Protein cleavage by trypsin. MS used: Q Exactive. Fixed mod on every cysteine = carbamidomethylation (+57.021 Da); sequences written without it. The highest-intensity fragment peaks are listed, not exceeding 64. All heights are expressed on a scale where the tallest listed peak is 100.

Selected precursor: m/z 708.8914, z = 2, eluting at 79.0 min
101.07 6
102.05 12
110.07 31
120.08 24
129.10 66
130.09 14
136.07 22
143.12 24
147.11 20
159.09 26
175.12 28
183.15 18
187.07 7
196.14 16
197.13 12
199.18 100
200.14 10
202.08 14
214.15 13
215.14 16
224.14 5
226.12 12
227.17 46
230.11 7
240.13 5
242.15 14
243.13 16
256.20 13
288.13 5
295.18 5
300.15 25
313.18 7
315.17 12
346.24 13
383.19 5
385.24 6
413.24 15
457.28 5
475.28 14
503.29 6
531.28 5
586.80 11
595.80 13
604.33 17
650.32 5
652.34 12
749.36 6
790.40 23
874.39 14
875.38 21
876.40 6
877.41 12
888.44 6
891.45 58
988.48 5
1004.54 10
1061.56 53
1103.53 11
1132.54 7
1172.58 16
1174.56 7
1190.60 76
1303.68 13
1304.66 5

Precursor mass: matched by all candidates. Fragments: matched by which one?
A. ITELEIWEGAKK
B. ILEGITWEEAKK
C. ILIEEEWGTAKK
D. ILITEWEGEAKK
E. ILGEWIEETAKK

Option B. Count the b and y ions that match: 5 for A, 15 for B, 7 for C, 8 for D and 9 for E.

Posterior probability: 99%
Peak labels: 102.05: E immonium, 129.10: y_1-H2O, 130.09: y_1-NH3, 147.11: y_1, 159.09: W immonium, 187.07: int EG, 197.13: int IT-H2O, 199.18: a_2, 200.14: int AK, 215.14: int IT, 227.17: b_2, 243.13: int LE, 288.13: int TW, 300.15: int LEG, 346.24: y_3, 385.24: a_4, 413.24: b_4, 457.28: y_4-H2O, 475.28: y_4, 531.28: y_9^2+, 586.80: y_10-H2O^2+, 595.80: y_10^2+, 604.33: y_5, 652.34: y_11^2+, 790.40: y_6, 891.45: y_7, 1004.54: y_8, 1061.56: y_9, 1172.58: y_10-H2O, 1190.60: y_10, 1303.68: y_11